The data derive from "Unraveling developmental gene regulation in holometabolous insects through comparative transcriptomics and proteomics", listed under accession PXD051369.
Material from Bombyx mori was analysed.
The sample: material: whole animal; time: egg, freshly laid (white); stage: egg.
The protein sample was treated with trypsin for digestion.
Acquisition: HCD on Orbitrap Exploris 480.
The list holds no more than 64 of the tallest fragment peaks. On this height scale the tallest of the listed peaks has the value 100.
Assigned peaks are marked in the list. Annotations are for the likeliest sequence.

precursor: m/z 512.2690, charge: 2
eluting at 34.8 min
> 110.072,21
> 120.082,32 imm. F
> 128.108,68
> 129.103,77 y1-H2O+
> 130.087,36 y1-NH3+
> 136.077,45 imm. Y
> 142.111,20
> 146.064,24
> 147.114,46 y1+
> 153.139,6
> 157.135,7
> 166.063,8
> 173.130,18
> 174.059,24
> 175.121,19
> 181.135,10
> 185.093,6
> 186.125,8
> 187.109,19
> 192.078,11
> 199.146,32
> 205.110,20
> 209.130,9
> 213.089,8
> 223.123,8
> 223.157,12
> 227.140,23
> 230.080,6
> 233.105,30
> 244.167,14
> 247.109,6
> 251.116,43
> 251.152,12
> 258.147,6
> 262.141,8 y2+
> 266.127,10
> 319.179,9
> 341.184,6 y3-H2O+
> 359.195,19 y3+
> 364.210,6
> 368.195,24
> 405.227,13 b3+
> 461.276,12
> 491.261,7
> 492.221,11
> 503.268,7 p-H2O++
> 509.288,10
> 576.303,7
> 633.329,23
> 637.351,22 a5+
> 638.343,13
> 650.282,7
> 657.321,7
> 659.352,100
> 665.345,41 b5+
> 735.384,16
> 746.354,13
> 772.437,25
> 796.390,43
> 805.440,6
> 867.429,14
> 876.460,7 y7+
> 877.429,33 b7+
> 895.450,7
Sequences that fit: {"FTRPYPDK": "very high, 98%"}
PTMs: none
Share of listed intensity explained: 31%
Bonds covered: 5 of 7
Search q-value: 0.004
Residues whose order the peaks leave open: T2-R3, P4-Y5